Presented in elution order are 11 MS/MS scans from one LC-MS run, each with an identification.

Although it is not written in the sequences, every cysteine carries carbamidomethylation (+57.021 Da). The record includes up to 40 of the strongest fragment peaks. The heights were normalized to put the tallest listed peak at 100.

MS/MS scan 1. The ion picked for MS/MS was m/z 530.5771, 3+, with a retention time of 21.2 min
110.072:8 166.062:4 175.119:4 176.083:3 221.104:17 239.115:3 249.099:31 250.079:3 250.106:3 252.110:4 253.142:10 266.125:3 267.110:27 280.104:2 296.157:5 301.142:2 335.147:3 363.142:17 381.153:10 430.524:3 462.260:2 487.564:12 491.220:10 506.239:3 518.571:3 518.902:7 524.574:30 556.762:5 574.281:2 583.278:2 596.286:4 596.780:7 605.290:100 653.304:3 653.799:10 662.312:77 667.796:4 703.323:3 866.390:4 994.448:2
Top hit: EHNPTQYEERMR (near certain, 99%)
Calculated monoisotopic mass: 1588.7052 Da
Error: +2.7 ppm
Protein match: Integrin-linked kinase-associated serine/threonine phosphatase 2C (ILKAP, Q9H0C8)
Residues: 259-270
Interpreted peaks:
* 175.119 = y1+
* 462.260 = y3+
* 296.157 = y4++
* 506.239 = y7++
* 556.762 = y8++
* 605.290 = y9++
* 662.312 = y10++
* 487.564 = y11+++
* 267.110 = b2+
* 381.153 = b3+
* 574.281 = y4-NH3+
* 703.323 = y5-NH3+
* 866.390 = y6-NH3+
* 994.448 = y7-NH3+
* 596.286 = y9-H2O++
* 596.780 = y9-NH3++
* 653.304 = y10-H2O++
* 653.799 = y10-NH3++
* 249.099 = b2-H2O+
* 363.142 = b3-H2O+
* 239.115 = a2+
* 524.574 = precursor-H2O+++
* 252.110 = internal-HN
* 110.072 = immonium H

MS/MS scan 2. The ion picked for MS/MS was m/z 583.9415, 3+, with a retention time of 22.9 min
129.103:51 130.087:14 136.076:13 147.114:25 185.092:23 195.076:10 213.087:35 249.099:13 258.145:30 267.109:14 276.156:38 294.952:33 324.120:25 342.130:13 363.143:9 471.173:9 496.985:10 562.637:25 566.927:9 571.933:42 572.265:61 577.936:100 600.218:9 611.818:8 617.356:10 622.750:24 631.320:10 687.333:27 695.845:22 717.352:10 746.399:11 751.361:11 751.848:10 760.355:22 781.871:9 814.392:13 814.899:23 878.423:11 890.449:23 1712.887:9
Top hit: [Acetyl]-TSEEEKNGSEELVEK (near certain, 99%)
Calculated monoisotopic mass: 1748.7952 Da
Error: +4.3 ppm
Protein match: Integrin-linked kinase-associated serine/threonine phosphatase 2C (ILKAP, Q9H0C8)
Residues: 81-95
Interpreted peaks:
* 147.114 = y1+
* 276.156 = y2+
* 617.356 = y5+
* 746.399 = y6+
* 890.449 = y8+
* 631.320 = y11++
* 695.845 = y12++
* 760.355 = y13++
* 129.103 = y1-H2O+
* 130.087 = y1-NH3+
* 258.145 = y2-H2O+
* 687.333 = y12-NH3++
* 751.361 = y13-H2O++
* 751.848 = y13-NH3++
* 213.087 = b2-H2O+
* 342.130 = b3-H2O+
* 471.173 = b4-H2O+
* 600.218 = b5-H2O+
* 622.750 = b11-H2O++
* 577.936 = precursor-H2O+++

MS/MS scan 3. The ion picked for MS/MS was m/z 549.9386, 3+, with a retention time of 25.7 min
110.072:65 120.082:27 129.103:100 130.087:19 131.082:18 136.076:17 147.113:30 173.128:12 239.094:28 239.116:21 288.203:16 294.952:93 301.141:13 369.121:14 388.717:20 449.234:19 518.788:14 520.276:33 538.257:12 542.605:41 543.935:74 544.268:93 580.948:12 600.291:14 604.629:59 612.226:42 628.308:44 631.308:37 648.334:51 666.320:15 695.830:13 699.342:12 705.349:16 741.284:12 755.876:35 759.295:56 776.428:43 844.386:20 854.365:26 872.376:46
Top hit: HTDEEFLKQASSQK (near certain, 99%)
Calculated monoisotopic mass: 1646.7900 Da
Error: +2.4 ppm
Protein match: Integrin-linked kinase-associated serine/threonine phosphatase 2C (ILKAP, Q9H0C8)
Residues: 197-210
Interpreted peaks:
* 147.113 = y1+
* 449.234 = y4+
* 520.276 = y5+
* 648.334 = y6+
* 776.428 = y7+
* 388.717 = y7++
* 518.788 = y9++
* 705.349 = y12++
* 755.876 = y13++
* 239.116 = b2+
* 612.226 = b5+
* 759.295 = b6+
* 872.376 = b7+
* 600.291 = b10++
* 129.103 = y1-H2O+
* 130.087 = y1-NH3+
* 631.308 = y6-NH3+
* 741.284 = b6-H2O+
* 854.365 = b7-H2O+
* 844.386 = a7+
* 543.935 = precursor-H2O+++
* 544.268 = precursor-NH3+++
* 110.072 = immonium H
* 120.082 = immonium F

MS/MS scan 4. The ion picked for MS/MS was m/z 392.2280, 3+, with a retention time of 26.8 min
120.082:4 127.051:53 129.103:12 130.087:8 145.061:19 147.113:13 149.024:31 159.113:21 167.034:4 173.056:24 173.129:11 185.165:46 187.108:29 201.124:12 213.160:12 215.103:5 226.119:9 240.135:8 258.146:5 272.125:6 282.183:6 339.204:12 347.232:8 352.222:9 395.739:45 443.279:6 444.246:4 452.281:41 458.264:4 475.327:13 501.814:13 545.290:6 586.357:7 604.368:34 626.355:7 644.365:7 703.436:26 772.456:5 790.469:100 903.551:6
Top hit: GDVISVEKTVK (near certain, 99%)
Calculated monoisotopic mass: 1173.6605 Da
Error: +1.4 ppm
Protein match: Integrin-linked kinase-associated serine/threonine phosphatase 2C (ILKAP, Q9H0C8)
Residues: 178-188
Interpreted peaks:
* 147.113 = y1+
* 347.232 = y3+
* 475.327 = y4+
* 604.368 = y5+
* 703.436 = y6+
* 352.222 = y6++
* 790.469 = y7+
* 395.739 = y7++
* 903.551 = y8+
* 452.281 = y8++
* 501.814 = y9++
* 173.056 = b2+
* 272.125 = b3+
* 129.103 = y1-H2O+
* 130.087 = y1-NH3+
* 586.357 = y5-H2O+
* 772.456 = y7-H2O+
* 443.279 = y8-H2O++
* 145.061 = a2+
* 159.113 = internal-SV-CO
* 173.129 = internal-IS-CO
* 185.165 = internal-VI-CO
* 187.108 = internal-SV
* 201.124 = internal-IS
* 213.160 = internal-VI
* 215.103 = internal-DV
* 240.135 = internal-EK-H2O
* 258.146 = internal-EK
* 444.246 = internal-SVEK
* 458.264 = internal-VEKT

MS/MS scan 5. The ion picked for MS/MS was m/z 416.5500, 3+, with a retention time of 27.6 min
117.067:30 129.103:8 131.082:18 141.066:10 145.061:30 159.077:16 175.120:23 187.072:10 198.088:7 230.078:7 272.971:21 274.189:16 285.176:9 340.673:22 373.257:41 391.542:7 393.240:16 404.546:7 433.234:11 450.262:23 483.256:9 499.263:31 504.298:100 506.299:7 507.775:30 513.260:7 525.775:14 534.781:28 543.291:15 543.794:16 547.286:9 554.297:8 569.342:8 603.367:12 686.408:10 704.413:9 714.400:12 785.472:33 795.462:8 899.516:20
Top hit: GSADNVTVMVVR (very likely, 90%)
Calculated monoisotopic mass: 1246.6340 Da
Error: -4.6 ppm
Protein match: Integrin-linked kinase-associated serine/threonine phosphatase 2C (ILKAP, Q9H0C8)
Residues: 378-389
Interpreted peaks:
* 175.120 = y1+
* 274.189 = y2+
* 373.257 = y3+
* 504.298 = y4+
* 603.367 = y5+
* 704.413 = y6+
* 145.061 = b2+
* 686.408 = y6-H2O+
* 785.472 = y7-H2O+
* 393.240 = y7-H2O++
* 899.516 = y8-H2O+
* 450.262 = y8-H2O++
* 507.775 = y9-H2O++
* 543.291 = y10-H2O++
* 198.088 = b3-H2O+
* 117.067 = a2+
* 131.082 = internal-SA-CO
* 141.066 = internal-SA-H2O
* 159.077 = internal-SA
* 187.072 = internal-AD
* 230.078 = internal-DN
* 543.794 = y10-H2O++ isotope

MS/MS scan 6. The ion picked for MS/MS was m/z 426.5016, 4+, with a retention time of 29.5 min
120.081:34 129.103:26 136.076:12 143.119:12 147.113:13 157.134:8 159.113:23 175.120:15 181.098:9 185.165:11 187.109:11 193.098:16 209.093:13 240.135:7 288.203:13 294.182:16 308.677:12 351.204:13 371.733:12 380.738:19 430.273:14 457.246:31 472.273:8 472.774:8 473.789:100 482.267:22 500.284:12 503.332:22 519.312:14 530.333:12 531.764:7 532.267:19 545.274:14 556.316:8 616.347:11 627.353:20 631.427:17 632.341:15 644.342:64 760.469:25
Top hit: FPKGDVISVEKTVKR (near certain, 99%)
Calculated monoisotopic mass: 1701.9778 Da
Error: -0.3 ppm
Protein match: Integrin-linked kinase-associated serine/threonine phosphatase 2C (ILKAP, Q9H0C8)
Residues: 175-189
Interpreted peaks:
* 175.120 = y1+
* 503.332 = y4+
* 631.427 = y5+
* 760.469 = y6+
* 380.738 = y6++
* 430.273 = y7++
* 473.789 = y8++
* 530.333 = y9++
* 519.312 = y14+++
* 545.274 = b5+
* 644.342 = b6+
* 472.273 = b9++
* 371.733 = y6-H2O++
* 616.347 = a6+
* 159.113 = internal-SV-CO
* 187.109 = internal-SV
* 120.081 = immonium F
* 472.774 = b9++ isotope

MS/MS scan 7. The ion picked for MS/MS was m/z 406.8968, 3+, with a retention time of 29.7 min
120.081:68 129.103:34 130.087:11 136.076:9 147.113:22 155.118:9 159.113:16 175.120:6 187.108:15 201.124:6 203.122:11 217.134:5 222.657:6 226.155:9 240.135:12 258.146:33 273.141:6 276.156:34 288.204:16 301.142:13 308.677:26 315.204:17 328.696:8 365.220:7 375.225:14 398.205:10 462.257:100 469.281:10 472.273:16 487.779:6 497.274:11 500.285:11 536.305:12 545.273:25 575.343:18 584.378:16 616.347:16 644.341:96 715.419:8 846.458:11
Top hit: FPKGDVISVEK (near certain, 99%)
Calculated monoisotopic mass: 1217.6656 Da
Error: +2.4 ppm
Protein match: Integrin-linked kinase-associated serine/threonine phosphatase 2C (ILKAP, Q9H0C8)
Residues: 175-185
Interpreted peaks:
* 147.113 = y1+
* 276.156 = y2+
* 375.225 = y3+
* 462.257 = y4+
* 575.343 = y5+
* 846.458 = y8+
* 487.779 = y9++
* 536.305 = y10++
* 545.273 = b5+
* 273.141 = b5++
* 644.341 = b6+
* 129.103 = y1-H2O+
* 130.087 = y1-NH3+
* 258.146 = y2-H2O+
* 217.134 = a2+
* 616.347 = a6+
* 159.113 = internal-SV-CO
* 187.108 = internal-SV
* 201.124 = internal-IS
* 226.155 = internal-PK
* 398.205 = internal-PKGD
* 497.274 = internal-PKGDV
* 120.081 = immonium F

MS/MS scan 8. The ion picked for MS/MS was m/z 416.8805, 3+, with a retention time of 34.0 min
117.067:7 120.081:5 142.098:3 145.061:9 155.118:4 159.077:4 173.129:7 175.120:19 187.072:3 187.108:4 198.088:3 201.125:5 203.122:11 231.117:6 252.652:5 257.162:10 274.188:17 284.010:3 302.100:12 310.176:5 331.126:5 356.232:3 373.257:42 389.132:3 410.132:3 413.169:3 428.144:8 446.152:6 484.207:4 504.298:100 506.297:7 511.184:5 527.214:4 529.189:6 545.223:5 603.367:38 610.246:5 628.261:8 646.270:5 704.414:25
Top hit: GSADN[Deamidated]VTVMVVR (near certain, 99%)
Calculated monoisotopic mass: 1247.6180 Da
Error: +1.3 ppm
Protein match: Integrin-linked kinase-associated serine/threonine phosphatase 2C (ILKAP, Q9H0C8)
Residues: 378-389
Interpreted peaks:
* 175.120 = y1+
* 274.188 = y2+
* 373.257 = y3+
* 504.298 = y4+
* 252.652 = y4++
* 603.367 = y5+
* 704.414 = y6+
* 145.061 = b2+
* 331.126 = b4+
* 446.152 = b5+
* 545.223 = b6+
* 646.270 = b7+
* 257.162 = y2-NH3+
* 356.232 = y3-NH3+
* 198.088 = b3-H2O+
* 428.144 = b5-H2O+
* 527.214 = b6-H2O+
* 628.261 = b7-H2O+
* 117.067 = a2+
* 159.077 = internal-SA
* 173.129 = internal-VT-CO
* 187.072 = internal-AD
* 201.125 = internal-VT
* 203.122 = internal-VM-CO
* 231.117 = internal-VM
* 302.100 = internal-ADN[Deamidated]
* 389.132 = internal-SADN[Deamidated]

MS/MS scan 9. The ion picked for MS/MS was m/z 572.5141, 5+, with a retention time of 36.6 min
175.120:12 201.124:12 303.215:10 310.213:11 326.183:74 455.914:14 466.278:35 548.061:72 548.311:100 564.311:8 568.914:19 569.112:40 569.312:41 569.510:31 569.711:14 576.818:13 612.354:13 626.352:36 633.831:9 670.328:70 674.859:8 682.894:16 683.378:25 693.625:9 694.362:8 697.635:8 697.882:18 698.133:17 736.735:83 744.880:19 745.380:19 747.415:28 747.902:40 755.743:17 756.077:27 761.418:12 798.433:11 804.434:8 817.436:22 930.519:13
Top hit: AGGNVRDGRVLGVLEVSRSIGDGQYKR (very likely, 90%)
Calculated monoisotopic mass: 2857.5271 Da
Error: +2.5 ppm
Protein match: Integrin-linked kinase-associated serine/threonine phosphatase 2C (ILKAP, Q9H0C8)
Residues: 274-300
Interpreted peaks:
* 175.120 = y1+
* 303.215 = y2+
* 466.278 = y3+
* 326.183 = y5++
* 633.831 = y11++
* 455.914 = y12+++
* 804.434 = y14++
* 670.328 = b7+
* 548.311 = b11++
* 576.818 = b12++
* 626.352 = b13++
* 682.894 = b14++
* 747.415 = b15++
* 736.735 = b22+++
* 755.743 = b23+++
* 798.433 = b24+++
* 674.859 = y12-NH3++
* 568.914 = precursor-H2O^5
* 569.112 = precursor-NH3^5
* 201.124 = internal-SI
* 569.312 = precursor-NH3^5 isotope
* 569.510 = precursor-NH3^5 2nd isotope
* 569.711 = precursor-NH3^5 3rd isotope
* 756.077 = b23+++ isotope

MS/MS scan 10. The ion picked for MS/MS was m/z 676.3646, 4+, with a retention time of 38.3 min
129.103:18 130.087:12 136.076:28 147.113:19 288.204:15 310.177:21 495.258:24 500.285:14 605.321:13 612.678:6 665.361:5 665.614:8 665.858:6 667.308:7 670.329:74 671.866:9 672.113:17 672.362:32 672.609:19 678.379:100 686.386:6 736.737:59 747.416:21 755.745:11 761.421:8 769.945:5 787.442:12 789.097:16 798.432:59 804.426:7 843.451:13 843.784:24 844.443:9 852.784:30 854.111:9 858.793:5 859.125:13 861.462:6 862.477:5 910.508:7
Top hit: AGGNVRDGRVLGVLEVSRSIGDGQYK (very likely, 90%)
Calculated monoisotopic mass: 2701.4260 Da
Error: +1.2 ppm
Protein match: Integrin-linked kinase-associated serine/threonine phosphatase 2C (ILKAP, Q9H0C8)
Residues: 274-299
Interpreted peaks:
* 147.113 = y1+
* 310.177 = y2+
* 495.258 = y4+
* 667.308 = y6+
* 605.321 = y11++
* 804.426 = y15++
* 910.508 = y17++
* 678.379 = y19+++
* 858.793 = y24+++
* 670.329 = b7+
* 747.416 = b15++
* 612.678 = b18+++
* 736.737 = b22+++
* 755.745 = b23+++
* 798.432 = b24+++
* 852.784 = b25+++
* 129.103 = y1-H2O+
* 130.087 = y1-NH3+
* 671.866 = precursor-H2O++++
* 672.113 = precursor-NH3++++
* 136.076 = immonium Y
* 672.362 = precursor-NH3++++ isotope
* 672.609 = precursor-NH3++++ 2nd isotope
* 859.125 = y24+++ isotope

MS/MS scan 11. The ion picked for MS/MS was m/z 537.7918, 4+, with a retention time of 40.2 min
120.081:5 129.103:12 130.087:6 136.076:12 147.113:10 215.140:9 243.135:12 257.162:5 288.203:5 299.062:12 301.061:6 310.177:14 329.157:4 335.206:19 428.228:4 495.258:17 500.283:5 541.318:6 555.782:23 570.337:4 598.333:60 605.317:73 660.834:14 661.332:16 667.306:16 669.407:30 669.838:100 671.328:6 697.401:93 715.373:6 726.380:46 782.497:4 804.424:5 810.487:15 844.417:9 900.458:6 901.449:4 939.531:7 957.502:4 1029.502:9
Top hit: DGRVLGVLEVSRSIGDGQYK (near certain, 99%)
Calculated monoisotopic mass: 2147.1335 Da
Error: +2.1 ppm
Protein match: Integrin-linked kinase-associated serine/threonine phosphatase 2C (ILKAP, Q9H0C8)
Residues: 280-299
Interpreted peaks:
* 147.113 = y1+
* 310.177 = y2+
* 495.258 = y4+
* 667.306 = y6+
* 555.782 = y10++
* 605.317 = y11++
* 669.838 = y12++
* 726.380 = y13++
* 804.424 = y15++
* 329.157 = b3+
* 428.228 = b4+
* 598.333 = b6+
* 697.401 = b7+
* 810.487 = b8+
* 939.531 = b9+
* 129.103 = y1-H2O+
* 130.087 = y1-NH3+
* 660.834 = y12-H2O++
* 570.337 = a6+
* 669.407 = a7+
* 215.140 = internal-LE-CO
* 243.135 = internal-LE
* 136.076 = immonium Y
* 661.332 = y12-H2O++ isotope

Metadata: Sample origin: Homo sapiens. Cleavage enzyme: trypsin. Fragmentation by HCD.